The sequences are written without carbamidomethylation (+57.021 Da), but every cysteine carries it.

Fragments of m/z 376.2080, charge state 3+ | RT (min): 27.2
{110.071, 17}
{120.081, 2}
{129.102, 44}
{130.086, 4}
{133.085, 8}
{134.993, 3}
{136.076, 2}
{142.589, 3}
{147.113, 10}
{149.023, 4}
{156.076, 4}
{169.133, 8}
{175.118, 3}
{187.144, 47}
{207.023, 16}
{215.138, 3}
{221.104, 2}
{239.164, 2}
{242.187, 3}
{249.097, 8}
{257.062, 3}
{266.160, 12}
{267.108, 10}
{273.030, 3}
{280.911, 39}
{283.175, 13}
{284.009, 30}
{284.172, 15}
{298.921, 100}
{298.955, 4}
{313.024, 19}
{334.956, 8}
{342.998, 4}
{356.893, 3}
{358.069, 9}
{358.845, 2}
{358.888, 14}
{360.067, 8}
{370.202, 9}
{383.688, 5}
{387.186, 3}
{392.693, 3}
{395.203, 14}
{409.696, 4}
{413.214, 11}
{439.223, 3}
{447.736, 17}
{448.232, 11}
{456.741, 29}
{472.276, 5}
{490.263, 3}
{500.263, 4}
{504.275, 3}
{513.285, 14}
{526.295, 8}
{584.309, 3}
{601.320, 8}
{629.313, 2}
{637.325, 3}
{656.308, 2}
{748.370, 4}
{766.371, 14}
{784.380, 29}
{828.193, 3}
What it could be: {"TLKEEIEHK": 0.99}
Modified residues: none | Molecular formula: C49H83N13O17 | Calculated mass: 1125.6030 Da | Matched intensity: 48% | Backbone bonds with an ion: 8 of 8 | Protein: Zinc finger protein 280A (ZNF280A, P59817) | Residues: 462-470 | Taxon: Homo sapiens | Measured neutral mass: 1125.602 Da | Order taken from the database: none
Interpreted peaks:
y1 147.113
y2 284.172
y2²⁺ 142.589
y3 413.214
y4 526.295
y6 784.380
y6²⁺ 392.693
y7²⁺ 456.741
y8²⁺ 513.285
b2 215.138
b4 472.276
b5 601.320
y1-H2O 129.102
y1-NH3 130.086
y2-H2O 266.160
y3-H2O 395.203
y5-H2O 637.325
y6-H2O 766.371
y6-H2O²⁺ 383.688
y7-H2O²⁺ 447.736
y7-NH3²⁺ 448.232
y8-H2O²⁺ 504.275
a2 187.144
p-H2O³⁺ 370.202
internal KEE 387.186
immonium H 110.071

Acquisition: The material is from Homo sapiens. MS2 fragmentation method: HCD.